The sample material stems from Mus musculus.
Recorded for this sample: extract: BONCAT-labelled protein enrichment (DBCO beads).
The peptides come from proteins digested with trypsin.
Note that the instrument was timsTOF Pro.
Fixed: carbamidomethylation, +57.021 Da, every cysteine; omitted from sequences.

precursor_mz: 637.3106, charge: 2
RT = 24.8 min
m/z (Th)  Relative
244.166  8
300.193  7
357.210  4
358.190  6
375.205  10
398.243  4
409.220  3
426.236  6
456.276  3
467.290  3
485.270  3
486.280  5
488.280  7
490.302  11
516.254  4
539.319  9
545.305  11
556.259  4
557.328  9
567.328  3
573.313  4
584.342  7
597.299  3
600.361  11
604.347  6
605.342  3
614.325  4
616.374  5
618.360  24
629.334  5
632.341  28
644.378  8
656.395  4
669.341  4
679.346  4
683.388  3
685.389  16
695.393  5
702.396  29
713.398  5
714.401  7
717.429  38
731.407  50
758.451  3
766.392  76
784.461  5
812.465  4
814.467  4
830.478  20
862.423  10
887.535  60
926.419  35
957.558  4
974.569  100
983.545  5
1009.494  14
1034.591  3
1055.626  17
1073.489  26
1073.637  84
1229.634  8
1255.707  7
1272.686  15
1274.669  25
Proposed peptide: SIFCPLM(+15.99)SFR
Chance of being right: 99%
Other possibilities: none close
Chemical formula: C57H88N14O15S2 | Theoretical neutral mass: 1272.5995 Da | Precursor mass error: +5.6 ppm | Species: Mus musculus | Neutral mass: 1272.607 Da
Labelled peaks:
* 766.39 = y6
* 926.42 = y7
* 702.40 = y6-64
* 1073.49 = y8
* 1009.49 = y8-64
* 862.42 = y7-64
* 556.26 = y4
* 669.34 = y5
* 409.22 = y3
* 605.34 = y5-64